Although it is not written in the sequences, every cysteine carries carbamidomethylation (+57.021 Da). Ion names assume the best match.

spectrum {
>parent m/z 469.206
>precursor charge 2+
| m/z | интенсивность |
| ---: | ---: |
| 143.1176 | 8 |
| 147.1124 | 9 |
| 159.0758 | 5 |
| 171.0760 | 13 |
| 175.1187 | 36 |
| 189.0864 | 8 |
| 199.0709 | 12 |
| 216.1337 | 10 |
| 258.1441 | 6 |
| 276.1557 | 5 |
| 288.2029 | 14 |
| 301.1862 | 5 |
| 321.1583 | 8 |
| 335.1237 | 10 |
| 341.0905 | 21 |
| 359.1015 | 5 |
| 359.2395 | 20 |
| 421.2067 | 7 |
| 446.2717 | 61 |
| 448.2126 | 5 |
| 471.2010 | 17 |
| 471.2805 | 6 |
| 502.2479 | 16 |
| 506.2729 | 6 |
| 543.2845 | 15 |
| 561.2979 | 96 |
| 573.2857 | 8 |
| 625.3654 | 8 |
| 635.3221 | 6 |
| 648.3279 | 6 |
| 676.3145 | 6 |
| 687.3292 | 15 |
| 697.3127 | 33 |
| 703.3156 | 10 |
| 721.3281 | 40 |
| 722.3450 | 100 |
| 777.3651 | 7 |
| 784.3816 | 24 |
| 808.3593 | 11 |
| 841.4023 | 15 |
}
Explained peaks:
ion	m/z
y1	175.12
y2	288.20
y3	359.24
y4	446.27
y5	561.30
y6	721.33
y7	808.36
y5-H2O	543.28
y6-H2O	703.32
b2-H2O	199.07
b3-H2O	359.10
a2	189.09
internal SA	159.08
Call: ESCDSALR
ID confidence: very high, 99%
PTMs: only the fixed ones; Molecular formula: C35H60N12O16S; Calculated mass: 936.3971 Da; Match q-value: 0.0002; Source protein: F-actin-capping protein subunit alpha-1 (CAPZA1, P52907); Position in protein: 122-129; Species: Homo sapiens; Stretches of unproven order: none

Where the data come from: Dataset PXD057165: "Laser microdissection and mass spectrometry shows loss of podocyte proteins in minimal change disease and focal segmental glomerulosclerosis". This sample is of Homo sapiens origin. Experimental condition: material: kidney glomeruli (laser-microdissected, FFPE biopsy); clinical group: membranous nephropathy. Protease for the digest: trypsin. Analysis was carried out on Q Exactive.